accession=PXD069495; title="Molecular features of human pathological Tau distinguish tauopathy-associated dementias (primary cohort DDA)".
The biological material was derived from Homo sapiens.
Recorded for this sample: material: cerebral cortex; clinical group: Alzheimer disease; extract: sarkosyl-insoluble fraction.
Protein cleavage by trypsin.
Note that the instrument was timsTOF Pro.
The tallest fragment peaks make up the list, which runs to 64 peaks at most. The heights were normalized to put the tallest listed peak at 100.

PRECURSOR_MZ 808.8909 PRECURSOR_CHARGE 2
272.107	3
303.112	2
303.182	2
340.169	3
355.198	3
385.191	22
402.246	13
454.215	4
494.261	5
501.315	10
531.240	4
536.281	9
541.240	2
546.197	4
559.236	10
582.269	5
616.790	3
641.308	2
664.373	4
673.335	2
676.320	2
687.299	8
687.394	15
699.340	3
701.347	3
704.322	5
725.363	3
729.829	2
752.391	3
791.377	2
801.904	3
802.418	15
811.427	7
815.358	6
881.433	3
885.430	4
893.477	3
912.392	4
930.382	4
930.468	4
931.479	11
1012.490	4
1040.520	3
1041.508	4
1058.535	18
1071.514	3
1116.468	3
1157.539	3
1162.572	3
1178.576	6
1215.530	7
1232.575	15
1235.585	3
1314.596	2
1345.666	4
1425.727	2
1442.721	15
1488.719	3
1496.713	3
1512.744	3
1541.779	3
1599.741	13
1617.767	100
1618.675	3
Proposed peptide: C(pam)PLC(pam)QQDWVVQR
How sure: 99%
Modified residues: propionamide on C1 and propionamide on C4; Theoretical neutral mass: 1615.7599 Da; Error: +4.5 ppm; Protein match: RING-box protein 2 (RNF7, Q9UBF6); Residues whose order the peaks leave open: Q11-R12
Peak annotations:
272.107	3 [b2]
303.112	2 [C(pam)Q internal]
303.182	2 [y2]
340.169	3 [?]
355.198	3 [?]
385.191	22 [b3]
402.246	13 [y3]
454.215	4 [?]
494.261	5 [?]
501.315	10 [y4]
531.240	4 [a4]
536.281	9 [?]
541.240	2 [?]
546.197	4 [C(pam)QQD internal]
559.236	10 [b4]
582.269	5 [?]
616.790	3 [y9++]
641.308	2 [PLC(pam)QQ internal]
664.373	4 [?]
673.335	2 [y10++]
676.320	2 [?]
687.299	8 [b5]
687.394	15 [y5]
699.340	3 [?]
701.347	3 [?]
704.322	5 [?]
725.363	3 [?]
729.829	2 [?]
752.391	3 [?]
791.377	2 [?]
801.904	3 [?]
802.418	15 [y6]
811.427	7 [?]
815.358	6 [b6]
881.433	3 [?]
885.430	4 [?]
893.477	3 [?]
912.392	4 [?]
930.382	4 [b7]
930.468	4 [y7]
931.479	11 [?]
1012.490	4 [?]
1040.520	3 [y8-H2O]
1041.508	4 [y8-NH3]
1058.535	18 [y8]
1071.514	3 [?]
1116.468	3 [b8]
1157.539	3 [?]
1162.572	3 [?]
1178.576	6 [?]
1215.530	7 [b9]
1232.575	15 [y9]
1235.585	3 [?]
1314.596	2 [b10]
1345.666	4 [y10]
1425.727	2 [?]
1442.721	15 [y11]
1488.719	3 [?]
1496.713	3 [?]
1512.744	3 [?]
1541.779	3 [?]
1599.741	13 [?]
1617.767	100 [?]
1618.675	3 [?]